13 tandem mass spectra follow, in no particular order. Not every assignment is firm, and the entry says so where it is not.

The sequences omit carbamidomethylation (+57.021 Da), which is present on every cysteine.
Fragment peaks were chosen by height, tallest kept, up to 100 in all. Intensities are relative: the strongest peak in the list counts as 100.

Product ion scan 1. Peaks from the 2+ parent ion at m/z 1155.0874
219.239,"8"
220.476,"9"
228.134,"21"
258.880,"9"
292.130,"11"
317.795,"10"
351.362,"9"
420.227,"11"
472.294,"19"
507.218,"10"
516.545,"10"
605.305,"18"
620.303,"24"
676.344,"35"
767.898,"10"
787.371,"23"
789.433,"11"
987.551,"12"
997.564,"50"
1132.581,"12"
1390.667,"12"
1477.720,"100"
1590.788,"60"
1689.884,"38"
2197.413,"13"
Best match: ASYQGIVLSEEETLLANAMAAK, probability 0.90
Mods: none; Calculated mass: 2308.1621 Da; Order not shown by the fragments: A1-G5, E10-L14, N17-A18, M19-K22
Ion assignments:
mz,ion
292.130,YQ internal
420.227,y4+
507.218,b5+
605.305,y6+
620.303,b6+
676.344,y7+
789.433,y8+
1390.667,y13+
1477.720,y14+
1590.788,y15+
1689.884,y16+

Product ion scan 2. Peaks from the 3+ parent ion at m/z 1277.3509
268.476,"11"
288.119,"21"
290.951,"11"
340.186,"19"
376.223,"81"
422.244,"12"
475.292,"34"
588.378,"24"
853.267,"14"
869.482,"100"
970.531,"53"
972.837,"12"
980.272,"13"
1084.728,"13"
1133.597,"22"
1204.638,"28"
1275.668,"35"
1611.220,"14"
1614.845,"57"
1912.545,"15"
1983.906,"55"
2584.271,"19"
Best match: IVYVLLDGVGDLPHPALNDLTPLEAAYTPNLDALAR, probability 0.90
Mods: none; Calculated mass: 3829.0302 Da; Order not shown by the fragments: I1-Y3, L6-T21, P22-E24, P29-R36
Ion assignments:
mz,ion
340.186,PLE internal
376.223,b3+
475.292,b4+
588.378,b5+
869.482,y8+
970.531,y9+
1133.597,y10+
1204.638,y11+
1275.668,y12+
1614.845,y15+

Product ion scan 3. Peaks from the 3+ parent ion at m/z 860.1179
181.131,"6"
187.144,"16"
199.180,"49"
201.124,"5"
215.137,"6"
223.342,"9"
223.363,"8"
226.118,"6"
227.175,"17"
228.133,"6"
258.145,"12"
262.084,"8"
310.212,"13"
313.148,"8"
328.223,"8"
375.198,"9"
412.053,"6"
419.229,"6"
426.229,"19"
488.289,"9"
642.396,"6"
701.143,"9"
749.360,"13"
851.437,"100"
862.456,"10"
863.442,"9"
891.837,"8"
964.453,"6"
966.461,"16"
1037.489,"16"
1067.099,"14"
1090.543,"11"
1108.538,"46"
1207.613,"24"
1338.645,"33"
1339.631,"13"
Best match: LITIM[+15.9949]NPTNLIMVAADPHEIAER, probability 0.85
Mods: oxidation on M5; Calculated mass: 2577.3295 Da; Order not shown by the fragments: I4-I11, P17-E19, A21-R23
Ion assignments:
mz,ion
187.144,IT-CO internal
199.180,a2+
215.137,IT internal
227.175,b2+
228.133,NL internal
262.084,M[+15.9949]N internal
310.212,b3-H2O+
313.148,NPT internal
328.223,b3+
375.198,y3+
488.289,y4+
851.437,y7+
966.461,y8+
1037.489,y9+
1108.538,y10+
1207.613,y11+
1338.645,y12+

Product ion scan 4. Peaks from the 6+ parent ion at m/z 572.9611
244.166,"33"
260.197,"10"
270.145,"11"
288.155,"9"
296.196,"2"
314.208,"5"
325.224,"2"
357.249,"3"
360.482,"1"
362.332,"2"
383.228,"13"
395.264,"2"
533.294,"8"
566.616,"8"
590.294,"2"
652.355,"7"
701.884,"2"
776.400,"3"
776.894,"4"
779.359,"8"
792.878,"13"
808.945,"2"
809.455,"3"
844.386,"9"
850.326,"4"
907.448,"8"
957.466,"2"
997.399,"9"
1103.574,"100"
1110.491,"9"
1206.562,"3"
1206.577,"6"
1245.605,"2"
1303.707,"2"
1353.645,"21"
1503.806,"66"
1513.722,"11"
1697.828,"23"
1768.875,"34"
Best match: ALDSPHVGHVVREADNAIVVFGEGGDRYDIPK, probability 0.60
Ion assignments:
mz,ion
244.166,y2+
357.249,y3+
566.616,b16+++
590.294,b17+++
776.400,y14++
1206.577,y11+
1353.645,y12+
1697.828,b16+
1768.875,b17+

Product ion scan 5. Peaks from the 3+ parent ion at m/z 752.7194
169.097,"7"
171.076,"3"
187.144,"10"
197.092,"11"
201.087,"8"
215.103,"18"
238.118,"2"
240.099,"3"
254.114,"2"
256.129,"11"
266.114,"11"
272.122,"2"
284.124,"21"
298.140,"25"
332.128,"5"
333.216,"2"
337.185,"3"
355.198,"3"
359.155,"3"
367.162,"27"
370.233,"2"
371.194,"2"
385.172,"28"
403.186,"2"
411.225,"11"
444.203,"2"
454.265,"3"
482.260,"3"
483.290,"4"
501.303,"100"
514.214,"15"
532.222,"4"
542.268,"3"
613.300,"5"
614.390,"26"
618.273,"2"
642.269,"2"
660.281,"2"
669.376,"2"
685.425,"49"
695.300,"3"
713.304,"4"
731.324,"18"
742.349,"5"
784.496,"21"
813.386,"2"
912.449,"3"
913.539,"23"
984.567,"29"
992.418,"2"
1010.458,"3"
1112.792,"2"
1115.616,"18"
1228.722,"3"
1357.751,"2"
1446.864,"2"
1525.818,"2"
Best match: [+42.0106]-ATSTEQAPAEIMAEVAIPASVK, probability 0.99
Mods: acetylation on the N-terminus; Calculated mass: 2255.1355 Da; Order not shown by the fragments: A1-T2, S3-T4, P8-A9, E10-I11, P18-A19, S20-K22
Ion assignments:
mz,ion
169.097,AP internal
197.092,b2-H2O+
201.087,AE internal
215.103,b2+
238.118,PAS-H2O internal
256.129,PAS internal
284.124,b3-H2O+
298.140,PAE internal
332.128,MAE internal
333.216,y3+
355.198,PASV internal
359.155,TEQ internal
371.194,AEVA internal
385.172,b4-H2O+
403.186,b4+
411.225,PAEI internal
483.290,y5-H2O+
501.303,y5+
514.214,b5-H2O+
532.222,b5+
542.268,PAEIM internal
613.300,PAEIMA internal
614.390,y6+
642.269,b6-H2O+
660.281,b6+
685.425,y7+
713.304,b7-H2O+
731.324,b7+
784.496,y8+
913.539,y9+
984.567,y10+
1010.458,b10-H2O+
1115.616,y11+
1357.751,y13+
1525.818,y15+

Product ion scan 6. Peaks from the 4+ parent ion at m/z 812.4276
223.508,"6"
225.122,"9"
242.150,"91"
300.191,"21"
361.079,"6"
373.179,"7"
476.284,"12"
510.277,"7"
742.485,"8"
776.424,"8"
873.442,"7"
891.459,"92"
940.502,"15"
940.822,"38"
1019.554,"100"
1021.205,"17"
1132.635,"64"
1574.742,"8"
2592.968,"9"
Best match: SVIQSEVDLMDRLDSLAEIIKDSNVTSLR, probability 0.90
Mods: none; Calculated mass: 3245.6813 Da; Order not shown by the fragments: S1-I3, S5-I19, S23-V25, T26-R29
Ion assignments:
mz,ion
242.150,IQ internal
300.191,b3+
476.284,y4+
510.277,y9++
776.424,y7+
873.442,y8-H2O+
891.459,y8+
940.502,y25+++
1019.554,y9+
1132.635,y10+

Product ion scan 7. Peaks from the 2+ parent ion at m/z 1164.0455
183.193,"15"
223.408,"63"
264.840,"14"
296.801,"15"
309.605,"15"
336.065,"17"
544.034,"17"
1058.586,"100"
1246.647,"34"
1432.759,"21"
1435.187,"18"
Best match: LGEM[+15.9949]FWDWGMPTAASLIETR, probability 0.60
Ion assignments:
mz,ion
1058.586,y10+
1246.647,y12+

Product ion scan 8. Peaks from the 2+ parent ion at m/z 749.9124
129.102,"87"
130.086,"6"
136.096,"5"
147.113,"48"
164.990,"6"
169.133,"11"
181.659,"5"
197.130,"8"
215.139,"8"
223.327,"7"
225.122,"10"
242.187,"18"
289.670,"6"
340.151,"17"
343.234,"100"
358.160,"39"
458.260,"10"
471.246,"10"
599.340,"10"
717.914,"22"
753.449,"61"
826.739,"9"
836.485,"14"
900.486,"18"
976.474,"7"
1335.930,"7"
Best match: ELDLKM[+15.9949]PVVDPVK, probability 0.99
Mods: oxidation on M6; Calculated mass: 1497.8113 Da; Order not shown by the fragments: E1-D3, P7-V9, P11-V12
Ion assignments:
mz,ion
129.102,y1-H2O+
130.086,y1-NH3+
147.113,y1+
169.133,PV-CO internal
197.130,PV internal
215.139,a2+
225.122,b2-H2O+
242.187,LK internal
340.151,b3-H2O+
343.234,y3+
358.160,b3+
458.260,y4+
471.246,b4+
599.340,b5+
717.914,p-CH4SO++
753.449,y7+
836.485,y8-CH4SO+
900.486,y8+

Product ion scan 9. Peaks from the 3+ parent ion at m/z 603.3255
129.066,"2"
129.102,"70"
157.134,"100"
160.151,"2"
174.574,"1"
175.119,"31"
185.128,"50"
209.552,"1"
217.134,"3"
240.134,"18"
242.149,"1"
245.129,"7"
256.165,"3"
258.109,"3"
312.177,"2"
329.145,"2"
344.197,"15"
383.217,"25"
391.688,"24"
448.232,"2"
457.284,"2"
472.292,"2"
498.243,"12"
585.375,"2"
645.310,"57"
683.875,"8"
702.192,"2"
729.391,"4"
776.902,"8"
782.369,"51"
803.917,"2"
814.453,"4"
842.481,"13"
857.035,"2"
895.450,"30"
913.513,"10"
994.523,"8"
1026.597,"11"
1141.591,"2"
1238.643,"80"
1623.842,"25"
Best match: ALAGEKPFVIHFDAHR, probability 0.99
Mods: none; Calculated mass: 1806.9529 Da; Order not shown by the fragments: A1-L2, G4-E5
Ion assignments:
mz,ion
129.066,AG internal
157.134,a2+
175.119,y1+
185.128,b2+
217.134,PF-CO internal
242.149,LAG internal
245.129,PF internal
256.165,b3+
258.109,AGE internal
312.177,y2+
344.197,PFV internal
383.217,y3+
391.688,y6++
448.232,y7++
457.284,PFVI internal
472.292,KPFV internal
498.243,y4+
645.310,y5+
683.875,y11++
776.902,y13++
782.369,y6+
803.917,y14-NH3++
814.453,b8+
895.450,y7+
913.513,b9+
994.523,y8+
1026.597,b10+
1141.591,y9+
1238.643,y10+
1623.842,y14+

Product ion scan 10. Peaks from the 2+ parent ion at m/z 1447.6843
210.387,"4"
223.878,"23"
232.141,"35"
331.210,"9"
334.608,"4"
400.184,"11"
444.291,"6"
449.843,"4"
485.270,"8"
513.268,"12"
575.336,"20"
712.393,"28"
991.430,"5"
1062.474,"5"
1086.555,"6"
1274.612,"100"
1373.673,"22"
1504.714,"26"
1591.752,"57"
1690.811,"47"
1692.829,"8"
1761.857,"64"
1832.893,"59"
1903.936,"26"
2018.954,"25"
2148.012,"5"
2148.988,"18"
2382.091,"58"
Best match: IADNVSFEDAAAVSMVGMTSWHMLVGR, probability 0.99
Mods: none; Calculated mass: 2893.3561 Da; Order not shown by the fragments: I1-V5, S6-F7, G17-M18, T19-W21, G26-R27
Ion assignments:
mz,ion
232.141,y2+
331.210,y3+
400.184,ADNV internal
444.291,y4+
485.270,a5+
513.268,b5+
575.336,y5+
712.393,y6+
991.430,b9+
1062.474,b10+
1086.555,y9+
1274.612,y11+
1373.673,y12+
1504.714,y13+
1591.752,y14+
1690.811,y15+
1761.857,y16+
1832.893,y17+
1903.936,y18+
2018.954,y19+
2148.012,y20+
2382.091,y22+

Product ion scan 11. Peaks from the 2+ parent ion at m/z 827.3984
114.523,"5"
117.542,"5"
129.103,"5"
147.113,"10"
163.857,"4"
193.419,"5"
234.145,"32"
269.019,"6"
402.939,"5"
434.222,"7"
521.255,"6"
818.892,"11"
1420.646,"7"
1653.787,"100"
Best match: QLRQEFEMASAESK, probability 0.90
Mods: none; Calculated mass: 1652.7828 Da; Order not shown by the fragments: Q1-A9, A11-E12
Ion assignments:
mz,ion
129.103,y1-H2O+
147.113,y1+
234.145,y2+
434.222,y4+
521.255,y5+
818.892,p-NH3++
1420.646,b12+
1653.787,p+

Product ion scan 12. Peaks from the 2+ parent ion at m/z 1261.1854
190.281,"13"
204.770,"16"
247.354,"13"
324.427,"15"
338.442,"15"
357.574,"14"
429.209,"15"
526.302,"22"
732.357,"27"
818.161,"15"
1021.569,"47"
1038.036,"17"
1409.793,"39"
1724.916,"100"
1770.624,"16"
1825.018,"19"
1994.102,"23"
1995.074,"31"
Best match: GTAQAVGIVTDVGAFLPIVADHLEK, probability 0.90
Mods: none; Calculated mass: 2520.3588 Da; Order not shown by the fragments: G1-A5, G7-V9, T10-V12, G13-L16, P17-D21, H22-K25
Ion assignments:
mz,ion
429.209,b5+
526.302,y4+
1021.569,y9+
1409.793,y13+
1724.916,y16+
1994.102,y19+

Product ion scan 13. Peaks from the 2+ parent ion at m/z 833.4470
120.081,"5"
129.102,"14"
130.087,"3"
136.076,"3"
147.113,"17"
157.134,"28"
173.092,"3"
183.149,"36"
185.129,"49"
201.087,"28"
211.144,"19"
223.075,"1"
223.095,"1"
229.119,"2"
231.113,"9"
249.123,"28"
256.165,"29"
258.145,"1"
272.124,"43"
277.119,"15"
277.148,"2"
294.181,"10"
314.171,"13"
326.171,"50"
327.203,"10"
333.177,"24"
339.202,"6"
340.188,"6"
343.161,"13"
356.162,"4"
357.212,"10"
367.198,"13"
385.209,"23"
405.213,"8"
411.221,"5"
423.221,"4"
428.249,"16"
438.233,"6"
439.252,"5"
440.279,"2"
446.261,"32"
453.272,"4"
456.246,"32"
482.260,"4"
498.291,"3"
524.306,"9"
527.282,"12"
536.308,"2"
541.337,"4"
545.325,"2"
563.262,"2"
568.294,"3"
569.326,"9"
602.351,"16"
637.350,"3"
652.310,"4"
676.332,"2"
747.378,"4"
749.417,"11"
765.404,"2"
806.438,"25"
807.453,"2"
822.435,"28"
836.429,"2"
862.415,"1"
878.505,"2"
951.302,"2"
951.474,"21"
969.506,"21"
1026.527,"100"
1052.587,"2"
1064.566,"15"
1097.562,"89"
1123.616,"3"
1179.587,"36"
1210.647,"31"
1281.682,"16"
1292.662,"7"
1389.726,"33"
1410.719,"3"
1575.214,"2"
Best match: ALAEALAGYGFGVLGEK, probability 0.99
Mods: none; Calculated mass: 1664.8774 Da; Order not shown by the fragments: A1-L2, G15-E16
Ion assignments:
mz,ion
120.081,Imm-F
129.102,y1-H2O+
130.087,y1-NH3+
136.076,Imm-Y
147.113,y1+
157.134,a2+
173.092,AE-CO internal
185.129,b2+
201.087,AE internal
256.165,b3+
258.145,y2-H2O+
272.124,AEA internal
314.171,LAE internal
327.203,GVLG internal
333.177,y3+
357.212,a4+
367.198,b4-H2O+
385.209,b4+
405.213,LAGY internal
428.249,y4-H2O+
438.233,b5-H2O+
446.261,y4+
456.246,b5+
541.337,a6+
545.325,y5+
569.326,b6+
602.351,y6+
749.417,y7+
806.438,y8+
969.506,y9+
1026.527,y10+
1097.562,y11+
1210.647,y12+
1281.682,y13+
1410.719,y14+

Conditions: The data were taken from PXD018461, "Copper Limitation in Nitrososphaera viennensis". The biological material was derived from Nitrososphaera viennensis EN76. Protease: trypsin. Spectra from Q Exactive Plus. Peaks come from MaxQuant's processed lists, in which most multiply charged fragments are given as 1+.